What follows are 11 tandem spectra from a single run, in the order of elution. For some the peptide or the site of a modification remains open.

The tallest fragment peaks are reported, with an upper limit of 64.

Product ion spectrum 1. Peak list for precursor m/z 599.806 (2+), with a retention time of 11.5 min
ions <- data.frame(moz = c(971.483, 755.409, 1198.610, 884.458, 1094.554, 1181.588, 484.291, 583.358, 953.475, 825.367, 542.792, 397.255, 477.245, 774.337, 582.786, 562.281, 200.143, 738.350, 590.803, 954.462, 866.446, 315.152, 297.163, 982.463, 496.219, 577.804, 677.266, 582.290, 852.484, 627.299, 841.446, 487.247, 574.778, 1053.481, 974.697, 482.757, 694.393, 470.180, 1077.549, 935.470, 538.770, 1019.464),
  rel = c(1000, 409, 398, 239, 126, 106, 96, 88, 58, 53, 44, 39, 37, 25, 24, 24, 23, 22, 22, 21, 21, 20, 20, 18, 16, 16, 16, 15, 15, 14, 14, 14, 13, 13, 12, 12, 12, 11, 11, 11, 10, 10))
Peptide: NLSEGDVSHLK
Estimated confidence: 99%
Molecular formula: C50H83N15O19
Cleavages seen: 7 of 10
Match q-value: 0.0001
Stretches of unproven order: G5-D6, H9-K11
Assignments: {"y3": 397.255, "y4": 484.291, "y5": 583.358, "y7": 755.409, "y8": 884.458, "y9": 971.483, "y10^2": 542.792, "y8-H2O": 866.446, "y9-H2O": 953.475, "y9-NH3": 954.462, "y9-H2O^2": 477.245, "b3-H2O": 297.163, "a2": 200.143, "parent-H2O^2": 590.803, "parent": 1198.610}

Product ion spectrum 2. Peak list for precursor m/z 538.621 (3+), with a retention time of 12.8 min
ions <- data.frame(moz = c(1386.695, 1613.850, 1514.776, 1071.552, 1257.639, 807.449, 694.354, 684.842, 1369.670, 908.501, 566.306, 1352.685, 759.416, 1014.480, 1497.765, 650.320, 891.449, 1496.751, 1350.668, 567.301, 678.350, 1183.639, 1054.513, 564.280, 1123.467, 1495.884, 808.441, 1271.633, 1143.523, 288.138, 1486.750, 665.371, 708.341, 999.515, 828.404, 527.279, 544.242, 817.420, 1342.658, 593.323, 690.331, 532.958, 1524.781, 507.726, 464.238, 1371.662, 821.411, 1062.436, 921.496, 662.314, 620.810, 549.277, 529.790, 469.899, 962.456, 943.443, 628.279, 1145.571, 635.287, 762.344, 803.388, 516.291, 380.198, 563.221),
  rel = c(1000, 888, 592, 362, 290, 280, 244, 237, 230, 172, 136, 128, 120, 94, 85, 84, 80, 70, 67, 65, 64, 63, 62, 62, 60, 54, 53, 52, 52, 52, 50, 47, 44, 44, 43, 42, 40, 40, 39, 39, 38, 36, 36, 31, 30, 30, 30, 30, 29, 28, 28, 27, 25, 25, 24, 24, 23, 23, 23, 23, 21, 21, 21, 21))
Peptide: VKEWYTLQHNAPK
Estimated confidence: 99%
Molecular formula: C75H112N20O20
Cleavages seen: 9 of 12
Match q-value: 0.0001
Stretches of unproven order: H9-N10, A11-K13
Assignments: {"y5": 566.306, "y6": 694.354, "y7": 807.449, "y8": 908.501, "y9": 1071.552, "y10": 1257.639, "y11": 1386.695, "y12": 1514.776, "b10^2": 650.320, "y5-NH3": 549.277, "y9-NH3": 1054.513, "y9-H2O^2": 527.279, "y10-NH3^2": 620.810, "y11-NH3": 1369.670, "y11-H2O^2": 684.842, "y12-H2O": 1496.751, "y12-NH3": 1497.765, "b11-H2O": 1352.685, "parent": 1613.850, "int. WYTL": 564.280}

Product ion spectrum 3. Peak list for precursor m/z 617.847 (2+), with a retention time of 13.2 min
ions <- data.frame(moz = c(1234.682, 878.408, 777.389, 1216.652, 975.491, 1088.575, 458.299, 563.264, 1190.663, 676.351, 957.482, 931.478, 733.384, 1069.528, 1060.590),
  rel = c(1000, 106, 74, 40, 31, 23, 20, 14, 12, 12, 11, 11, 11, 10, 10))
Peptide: RYNEITPTLK
Estimated confidence: 90%
Molecular formula: C55H91N15O17
Cleavages seen: 5 of 9
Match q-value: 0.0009
Stretches of unproven order: R1-E4, P7-T8
Assignments: {"y4": 458.299, "b4": 563.264, "b5": 676.351, "b6": 777.389, "b8": 975.491, "b9": 1088.575, "b8-H2O": 957.482, "parent": 1234.682}

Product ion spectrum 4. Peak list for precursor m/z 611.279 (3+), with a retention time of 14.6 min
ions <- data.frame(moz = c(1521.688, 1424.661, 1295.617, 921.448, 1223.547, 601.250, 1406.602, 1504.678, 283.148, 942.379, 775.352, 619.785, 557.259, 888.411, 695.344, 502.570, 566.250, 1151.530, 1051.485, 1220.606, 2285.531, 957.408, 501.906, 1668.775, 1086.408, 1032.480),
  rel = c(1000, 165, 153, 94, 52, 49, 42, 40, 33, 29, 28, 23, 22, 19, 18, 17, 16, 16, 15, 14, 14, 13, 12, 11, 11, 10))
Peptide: YFPEGSTEPEDYKGGR
Estimated confidence: 90%
Molecular formula: C81H114N20O29
Cleavages seen: 6 of 15
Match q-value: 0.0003
Stretches of unproven order: P3-G5, T7-E8, P9-E10, D11-R16
Assignments: {"y6": 695.344, "y8": 921.448, "y10": 1151.530, "y11^2": 619.785, "y14": 1521.688, "y15": 1668.775, "y9-H2O": 1032.480, "y13-H2O": 1406.602, "y14-NH3": 1504.678, "a2": 283.148, "int. PEGSTE": 601.250}

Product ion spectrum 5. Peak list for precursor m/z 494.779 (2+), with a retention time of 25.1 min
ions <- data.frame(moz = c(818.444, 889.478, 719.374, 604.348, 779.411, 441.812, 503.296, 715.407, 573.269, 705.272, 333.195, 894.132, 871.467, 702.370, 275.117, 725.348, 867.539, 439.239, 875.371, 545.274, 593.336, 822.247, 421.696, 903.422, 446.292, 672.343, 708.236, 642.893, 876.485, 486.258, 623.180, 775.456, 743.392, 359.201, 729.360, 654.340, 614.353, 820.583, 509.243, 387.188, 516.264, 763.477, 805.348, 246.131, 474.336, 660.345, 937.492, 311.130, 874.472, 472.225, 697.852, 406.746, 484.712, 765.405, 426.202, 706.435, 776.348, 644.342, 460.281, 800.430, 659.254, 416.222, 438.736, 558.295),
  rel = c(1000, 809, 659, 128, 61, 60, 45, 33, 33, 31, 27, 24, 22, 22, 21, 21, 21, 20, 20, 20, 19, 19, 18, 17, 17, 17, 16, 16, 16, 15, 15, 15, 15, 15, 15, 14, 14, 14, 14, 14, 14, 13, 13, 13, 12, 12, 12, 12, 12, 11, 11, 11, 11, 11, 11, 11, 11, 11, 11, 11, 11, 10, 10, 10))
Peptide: VAVDTGLWK
Estimated confidence: 99%
Molecular formula: C46H73N11O13
Cleavages seen: 6 of 8
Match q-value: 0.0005
Stretches of unproven order: G6-L7, W8-K9
Assignments: {"y2": 333.195, "y4": 503.296, "y5": 604.348, "y6": 719.374, "y7": 818.444, "y8": 889.478, "b5": 486.258, "y7-H2O": 800.430, "y8-H2O": 871.467, "int. AVDT": 387.188}

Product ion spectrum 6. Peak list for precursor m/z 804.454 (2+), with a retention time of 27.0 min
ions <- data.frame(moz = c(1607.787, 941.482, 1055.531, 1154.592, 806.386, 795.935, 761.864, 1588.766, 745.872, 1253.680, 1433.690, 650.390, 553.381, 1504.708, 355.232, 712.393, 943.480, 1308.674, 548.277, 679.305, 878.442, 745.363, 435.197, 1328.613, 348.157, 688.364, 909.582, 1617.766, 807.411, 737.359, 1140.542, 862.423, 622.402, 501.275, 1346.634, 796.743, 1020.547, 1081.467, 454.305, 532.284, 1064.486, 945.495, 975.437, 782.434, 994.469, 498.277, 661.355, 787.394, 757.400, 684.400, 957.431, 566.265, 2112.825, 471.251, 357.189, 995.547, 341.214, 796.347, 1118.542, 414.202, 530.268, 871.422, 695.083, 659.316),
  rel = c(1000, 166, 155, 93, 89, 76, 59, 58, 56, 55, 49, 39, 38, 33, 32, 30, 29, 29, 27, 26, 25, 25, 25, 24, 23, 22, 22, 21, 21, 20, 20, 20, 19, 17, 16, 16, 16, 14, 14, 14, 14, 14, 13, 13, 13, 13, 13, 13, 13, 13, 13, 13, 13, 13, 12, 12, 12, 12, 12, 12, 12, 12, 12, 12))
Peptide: AIGIVVNPQEQNLGR
Estimated confidence: 90%
Molecular formula: C69H118N22O22
Cleavages seen: 5 of 14
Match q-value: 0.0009
Stretches of unproven order: A1-I2, G3-I4, P8-R15
Assignments: {"y8": 941.482, "y8^2": 471.251, "y9": 1055.531, "y10": 1154.592, "y11": 1253.680, "y13^2": 712.393, "b4": 355.232, "b5": 454.305, "b6": 553.381, "y7-NH3^2": 414.202, "b7-NH3": 650.390, "parent-NH3^2": 795.935}

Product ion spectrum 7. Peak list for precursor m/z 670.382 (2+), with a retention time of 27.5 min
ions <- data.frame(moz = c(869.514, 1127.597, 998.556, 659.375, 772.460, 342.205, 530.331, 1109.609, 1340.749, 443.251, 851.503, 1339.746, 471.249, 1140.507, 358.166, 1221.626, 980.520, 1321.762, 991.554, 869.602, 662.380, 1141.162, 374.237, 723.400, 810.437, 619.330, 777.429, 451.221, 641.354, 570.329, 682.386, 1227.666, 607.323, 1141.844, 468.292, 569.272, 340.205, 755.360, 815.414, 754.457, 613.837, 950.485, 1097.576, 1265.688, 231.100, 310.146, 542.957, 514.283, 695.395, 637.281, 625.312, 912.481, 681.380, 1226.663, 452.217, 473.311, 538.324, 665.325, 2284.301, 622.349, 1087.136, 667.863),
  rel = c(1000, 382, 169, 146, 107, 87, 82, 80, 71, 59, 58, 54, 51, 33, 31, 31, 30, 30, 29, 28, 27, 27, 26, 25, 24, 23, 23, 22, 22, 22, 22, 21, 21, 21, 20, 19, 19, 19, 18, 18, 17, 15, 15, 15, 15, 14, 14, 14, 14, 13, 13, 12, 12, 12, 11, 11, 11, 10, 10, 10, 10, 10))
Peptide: LVEEPIEGVNLK
Estimated confidence: 99%
Molecular formula: C60H102N14O20
Cleavages seen: 9 of 11
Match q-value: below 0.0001
Stretches of unproven order: N10-K12
Assignments: {"y3": 374.237, "y4": 473.311, "y5": 530.331, "y6": 659.375, "y7": 772.460, "y8": 869.514, "y9": 998.556, "y10": 1127.597, "y11": 1226.663, "y11^2": 613.837, "b3": 342.205, "b4": 471.249, "b6": 681.380, "b7": 810.437, "y7-H2O": 754.457, "y8-H2O": 851.503, "a4": 443.251, "parent": 1339.746, "parent 13C": 1340.749}

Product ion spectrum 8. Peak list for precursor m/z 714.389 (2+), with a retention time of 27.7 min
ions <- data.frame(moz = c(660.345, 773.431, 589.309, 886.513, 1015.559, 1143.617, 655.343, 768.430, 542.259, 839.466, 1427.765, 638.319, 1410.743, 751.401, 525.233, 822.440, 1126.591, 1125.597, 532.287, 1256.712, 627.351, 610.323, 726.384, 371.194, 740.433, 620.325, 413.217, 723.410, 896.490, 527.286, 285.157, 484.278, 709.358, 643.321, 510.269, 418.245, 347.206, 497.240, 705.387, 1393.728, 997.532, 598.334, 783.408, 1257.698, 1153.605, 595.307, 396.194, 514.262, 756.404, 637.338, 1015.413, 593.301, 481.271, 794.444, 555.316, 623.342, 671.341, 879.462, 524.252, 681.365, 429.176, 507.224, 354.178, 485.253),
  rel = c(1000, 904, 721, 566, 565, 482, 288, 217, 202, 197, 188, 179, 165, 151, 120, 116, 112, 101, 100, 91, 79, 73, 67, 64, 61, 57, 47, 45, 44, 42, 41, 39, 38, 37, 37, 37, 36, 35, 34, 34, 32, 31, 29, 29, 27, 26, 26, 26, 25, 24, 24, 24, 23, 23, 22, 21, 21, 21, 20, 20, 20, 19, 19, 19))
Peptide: GNIQELLAGNATAR
Estimated confidence: 99%
Molecular formula: C59H102N20O21
Cleavages seen: 10 of 13
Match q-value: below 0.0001
Stretches of unproven order: G1-N2, T12-R14
Assignments: {"y3": 347.206, "y4": 418.245, "y5": 532.287, "y6": 589.309, "y7": 660.345, "y8": 773.431, "y9": 886.513, "y10": 1015.559, "y11": 1143.617, "y12": 1256.712, "b3": 285.157, "b4": 413.217, "b5": 542.259, "b6": 655.343, "b7": 768.430, "b8": 839.466, "b9": 896.490, "y7-NH3": 643.321, "y8-NH3": 756.404, "y11-NH3": 1126.591, "b4-NH3": 396.194, "b5-H2O": 524.252, "b5-NH3": 525.233, "b6-H2O": 637.338, "b6-NH3": 638.319, "b7-NH3": 751.401, "b8-NH3": 822.440, "b9-NH3": 879.462, "a5": 514.262, "a6": 627.351, "a7": 740.433, "parent-H2O^2": 705.387, "parent": 1427.765, "int. IQE": 371.194, "int. IQEL": 484.278}

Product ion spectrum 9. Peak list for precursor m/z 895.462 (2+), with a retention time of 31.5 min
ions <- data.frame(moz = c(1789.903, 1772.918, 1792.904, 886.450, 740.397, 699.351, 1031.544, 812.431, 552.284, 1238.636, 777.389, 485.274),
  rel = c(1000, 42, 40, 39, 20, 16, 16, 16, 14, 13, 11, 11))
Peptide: HATELFLTTLEETER
Estimated confidence: 60%
Assignments: {"y10": 1238.636, "b5": 552.284, "b6": 699.351, "b7": 812.431, "parent-H2O^2": 886.450, "parent": 1789.903}

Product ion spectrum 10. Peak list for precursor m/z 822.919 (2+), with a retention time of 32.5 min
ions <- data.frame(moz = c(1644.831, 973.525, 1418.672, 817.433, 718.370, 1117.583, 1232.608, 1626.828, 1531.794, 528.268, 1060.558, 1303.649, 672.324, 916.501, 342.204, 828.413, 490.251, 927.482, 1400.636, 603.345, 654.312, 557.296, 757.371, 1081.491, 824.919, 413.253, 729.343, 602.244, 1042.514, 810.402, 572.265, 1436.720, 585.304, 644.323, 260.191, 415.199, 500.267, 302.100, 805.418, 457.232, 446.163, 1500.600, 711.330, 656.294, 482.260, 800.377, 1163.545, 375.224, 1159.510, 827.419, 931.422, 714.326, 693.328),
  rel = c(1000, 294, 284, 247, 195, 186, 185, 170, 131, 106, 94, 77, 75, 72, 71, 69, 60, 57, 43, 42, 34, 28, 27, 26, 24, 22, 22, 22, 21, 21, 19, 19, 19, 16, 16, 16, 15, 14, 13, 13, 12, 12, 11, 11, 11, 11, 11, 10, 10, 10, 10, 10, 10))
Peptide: ILDADGSGVVDLDDIK
Estimated confidence: 99%
Molecular formula: C70H117N17O28
Cleavages seen: 12 of 15
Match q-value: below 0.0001
Stretches of unproven order: D14-K16
Assignments: {"y3": 375.224, "y4": 490.251, "y5": 603.345, "y6": 718.370, "y7": 817.433, "y8": 916.501, "y9": 973.525, "y10": 1060.558, "y11": 1117.583, "y12": 1232.608, "y13": 1303.649, "y14": 1418.672, "b3": 342.204, "b5": 528.268, "b7": 672.324, "b8": 729.343, "b9": 828.413, "b10": 927.482, "b11": 1042.514, "y15-H2O^2": 757.371, "b7-H2O": 654.312, "b8-H2O": 711.330, "b9-H2O": 810.402, "parent": 1644.831, "int. DAD": 302.100, "int. LDDI": 457.232}

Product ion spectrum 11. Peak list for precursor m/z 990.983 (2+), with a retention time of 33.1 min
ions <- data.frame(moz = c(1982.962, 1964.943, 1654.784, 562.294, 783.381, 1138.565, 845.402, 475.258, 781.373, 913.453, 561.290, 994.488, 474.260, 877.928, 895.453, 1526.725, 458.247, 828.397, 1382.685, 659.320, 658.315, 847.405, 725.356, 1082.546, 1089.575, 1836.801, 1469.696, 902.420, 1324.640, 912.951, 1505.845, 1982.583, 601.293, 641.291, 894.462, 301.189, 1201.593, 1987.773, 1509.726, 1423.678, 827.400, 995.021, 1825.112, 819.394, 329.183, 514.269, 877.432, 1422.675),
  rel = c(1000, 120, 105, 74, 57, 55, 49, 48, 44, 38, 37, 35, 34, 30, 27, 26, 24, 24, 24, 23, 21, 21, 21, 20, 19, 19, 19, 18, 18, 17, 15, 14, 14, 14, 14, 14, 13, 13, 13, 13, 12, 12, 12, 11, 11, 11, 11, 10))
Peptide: SAAVQGSGWGWLGYSPETK
Estimated confidence: 90%
Molecular formula: C90H129N23O28
Cleavages seen: 8 of 18
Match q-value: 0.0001
Stretches of unproven order: S1-V4, Q5-G6, W9-W11, G13-Y14, P16-K19
Assignments: {"y4": 474.260, "y5": 561.290, "y7": 781.373, "y8": 894.462, "b4": 329.183, "b6": 514.269, "b7": 601.293, "b8": 658.315, "y8-NH3": 877.432, "y13-H2O^2": 725.356, "b8-NH3": 641.291, "a4": 301.189}

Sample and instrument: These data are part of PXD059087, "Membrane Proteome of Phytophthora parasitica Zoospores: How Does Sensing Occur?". Organism(s): Phytophthora nicotianae. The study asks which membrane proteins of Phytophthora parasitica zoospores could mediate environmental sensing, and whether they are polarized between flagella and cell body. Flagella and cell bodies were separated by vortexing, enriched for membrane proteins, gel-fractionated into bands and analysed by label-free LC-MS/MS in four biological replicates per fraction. Conditions of this sample: material: zoospore flagella membrane fraction; time: zoospore stage; medium: V8 liquid medium, then 2% water agar for 7 days, zoospores released in water; extract: membrane-enriched (Mem-PER), SDS-PAGE gel band in-gel tryptic digest. Enzymatic digestion was performed using trypsin. Instrument for these spectra: timsTOF Pro.